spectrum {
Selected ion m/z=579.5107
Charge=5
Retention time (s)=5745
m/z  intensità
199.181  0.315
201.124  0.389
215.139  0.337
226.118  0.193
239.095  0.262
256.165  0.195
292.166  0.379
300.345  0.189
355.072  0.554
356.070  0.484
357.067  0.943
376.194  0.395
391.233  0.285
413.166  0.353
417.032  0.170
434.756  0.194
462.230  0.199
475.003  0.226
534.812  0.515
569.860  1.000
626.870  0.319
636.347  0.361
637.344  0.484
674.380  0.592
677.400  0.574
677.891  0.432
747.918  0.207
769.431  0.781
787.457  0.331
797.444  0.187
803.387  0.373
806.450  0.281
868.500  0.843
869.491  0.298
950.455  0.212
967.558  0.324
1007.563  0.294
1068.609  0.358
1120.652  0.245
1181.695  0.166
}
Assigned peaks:
y8: 868.500
y7: 769.431
y13++: 677.400
y10++: 534.812
b2: 292.166
b7: 803.387
y10: 1068.609
int PGEE: 413.166
y9: 967.558
y12++: 626.870
b3: 391.233
b8: 950.455
y8++: 434.756
y15-NH3++: 797.444
y11: 1181.695
Candidate: YKVPGEEFFSVAWTALTVVTQAGHKK (high)
Modified residues: none | Calculated mass: 2892.5174 Da | Share of listed intensity explained: 38% | Backbone bonds with an ion: 11 of 25 | Protein match: Leucine-rich repeat and WD repeat-containing protein 1 (LRWD1, Q8BUI3) | Organism: Mus musculus | Stretches of unproven order: Y1-K2, P4-E7, F9-W13, T20-K26

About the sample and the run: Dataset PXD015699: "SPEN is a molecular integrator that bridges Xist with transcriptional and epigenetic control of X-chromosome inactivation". Origin (species): Mus musculus. Sample details: material: nuclear extract; extract: GFP-trap immunoprecipitate. Proteins were cut into peptides with trypsin. Fragment spectra were generated by HCD and measured on Q Exactive HF-X.